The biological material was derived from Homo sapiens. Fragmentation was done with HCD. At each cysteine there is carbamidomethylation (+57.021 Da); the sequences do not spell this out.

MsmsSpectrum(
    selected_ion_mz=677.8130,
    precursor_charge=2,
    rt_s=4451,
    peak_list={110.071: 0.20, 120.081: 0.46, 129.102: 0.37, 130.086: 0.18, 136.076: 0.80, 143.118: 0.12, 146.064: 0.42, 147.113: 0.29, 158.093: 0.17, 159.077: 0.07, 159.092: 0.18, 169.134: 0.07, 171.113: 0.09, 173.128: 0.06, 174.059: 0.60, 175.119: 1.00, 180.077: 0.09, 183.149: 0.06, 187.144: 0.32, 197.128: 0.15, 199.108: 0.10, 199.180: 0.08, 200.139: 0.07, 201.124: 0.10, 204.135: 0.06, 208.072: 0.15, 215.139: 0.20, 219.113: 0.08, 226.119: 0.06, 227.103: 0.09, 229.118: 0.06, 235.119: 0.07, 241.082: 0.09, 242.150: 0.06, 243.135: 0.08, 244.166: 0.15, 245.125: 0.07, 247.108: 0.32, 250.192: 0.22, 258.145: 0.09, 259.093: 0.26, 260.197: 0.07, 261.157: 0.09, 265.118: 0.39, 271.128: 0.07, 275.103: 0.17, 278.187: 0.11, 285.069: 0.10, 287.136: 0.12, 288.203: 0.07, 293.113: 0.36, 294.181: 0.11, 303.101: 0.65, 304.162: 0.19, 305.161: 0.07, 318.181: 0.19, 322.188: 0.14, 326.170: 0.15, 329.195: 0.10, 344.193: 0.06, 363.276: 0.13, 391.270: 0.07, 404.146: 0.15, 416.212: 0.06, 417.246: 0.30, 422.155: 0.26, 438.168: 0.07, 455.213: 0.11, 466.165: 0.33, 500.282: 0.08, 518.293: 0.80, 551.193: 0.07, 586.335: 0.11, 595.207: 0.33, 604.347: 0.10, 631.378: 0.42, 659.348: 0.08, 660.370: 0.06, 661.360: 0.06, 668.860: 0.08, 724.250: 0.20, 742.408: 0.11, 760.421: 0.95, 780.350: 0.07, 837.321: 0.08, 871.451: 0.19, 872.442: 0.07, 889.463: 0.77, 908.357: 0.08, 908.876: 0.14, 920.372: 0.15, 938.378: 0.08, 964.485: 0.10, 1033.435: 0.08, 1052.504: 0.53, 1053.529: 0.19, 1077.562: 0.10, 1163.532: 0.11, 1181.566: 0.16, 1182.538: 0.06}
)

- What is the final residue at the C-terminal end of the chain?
  The residue is arginine (R).

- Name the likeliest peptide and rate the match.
  [+42.0106]-MEYEEITLER
Certainty: very high

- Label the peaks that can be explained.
  136.08 -> imm(Y); 146.06 -> a1; 158.09 -> y1-NH3; 174.06 -> b1; 175.12 -> y1; 187.14 -> int IT-CO; 197.13 -> int IT-H2O; 215.14 -> int IT; 241.08 -> int EE-H2O; 243.14 -> int EI; 259.09 -> int EE; 265.12 -> int EY-CO; 275.10 -> a2; 287.14 -> y2-NH3; 293.11 -> int EY; 303.10 -> b2; 304.16 -> y2; 404.15 -> int EYE-H2O; 417.25 -> y3; 422.16 -> int EYE; 438.17 -> a3; 466.17 -> b3; 500.28 -> y4-H2O; 518.29 -> y4; 595.21 -> b4; 631.38 -> y5; 724.25 -> b5; 742.41 -> y6-H2O; 760.42 -> y6; 871.45 -> y7-H2O; 872.44 -> y7-NH3; 889.46 -> y7; 920.37 -> b7-H2O; 938.38 -> b7; 1181.57 -> y9

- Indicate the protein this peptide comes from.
  Disks large homolog 4 (DLG4, P78352), residues 61 to 70.

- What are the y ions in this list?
  y1, y2, y3, y4, y5, y6, y7 and y9.